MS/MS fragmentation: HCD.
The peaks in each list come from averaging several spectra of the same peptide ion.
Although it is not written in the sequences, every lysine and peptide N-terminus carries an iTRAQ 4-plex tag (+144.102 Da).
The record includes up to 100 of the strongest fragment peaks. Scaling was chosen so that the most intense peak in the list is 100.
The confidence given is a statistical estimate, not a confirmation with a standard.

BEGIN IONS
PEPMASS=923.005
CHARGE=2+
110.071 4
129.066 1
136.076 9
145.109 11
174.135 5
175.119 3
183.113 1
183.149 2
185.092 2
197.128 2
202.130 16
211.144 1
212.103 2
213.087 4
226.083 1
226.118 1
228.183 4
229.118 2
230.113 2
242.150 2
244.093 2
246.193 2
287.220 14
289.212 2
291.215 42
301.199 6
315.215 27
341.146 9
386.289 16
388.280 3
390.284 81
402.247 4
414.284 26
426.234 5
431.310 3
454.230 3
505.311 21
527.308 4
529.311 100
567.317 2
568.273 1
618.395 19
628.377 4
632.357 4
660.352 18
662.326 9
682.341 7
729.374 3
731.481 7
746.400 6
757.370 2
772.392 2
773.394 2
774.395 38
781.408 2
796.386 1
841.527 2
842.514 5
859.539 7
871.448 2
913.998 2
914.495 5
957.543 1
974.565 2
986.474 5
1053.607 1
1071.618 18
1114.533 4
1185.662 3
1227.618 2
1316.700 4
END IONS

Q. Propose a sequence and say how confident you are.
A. GLVDMNPDQILDVK
Probability: 99%

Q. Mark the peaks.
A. 291.215 -> y1, 390.284 -> y2, 505.311 -> y3, 618.395 -> y4, 731.481 -> y5, 859.539 -> y6, 974.565 -> y7, 1071.618 -> y8, 1185.662 -> y9, 1316.700 -> y10, 202.130 -> b1, 315.215 -> b2, 414.284 -> b3, 529.311 -> b4, 660.352 -> b5, 774.395 -> b6, 871.448 -> b7, 986.474 -> b8, 1114.533 -> b9, 1227.618 -> b10, 841.527 -> y6-H2O, 842.514 -> y6-NH3, 957.543 -> y7-NH3, 1053.607 -> y8-H2O, 527.308 -> y8-H2O²⁺, 757.370 -> b6-NH3, 174.135 -> a1, 287.220 -> a2, 386.289 -> a3, 632.357 -> a5, 746.400 -> a6, 913.998 -> parent-H2O²⁺, 914.495 -> parent-NH3²⁺, 185.092 -> int. PD-CO, 212.103 -> int. NP, 213.087 -> int. PD, 229.118 -> int. LD, 242.150 -> int. QI, 244.093 -> int. DQ, 341.146 -> int. PDQ, 454.230 -> int. PDQI, 567.317 -> int. PDQIL, 682.341 -> int. PDQILD, 145.109 -> tag ion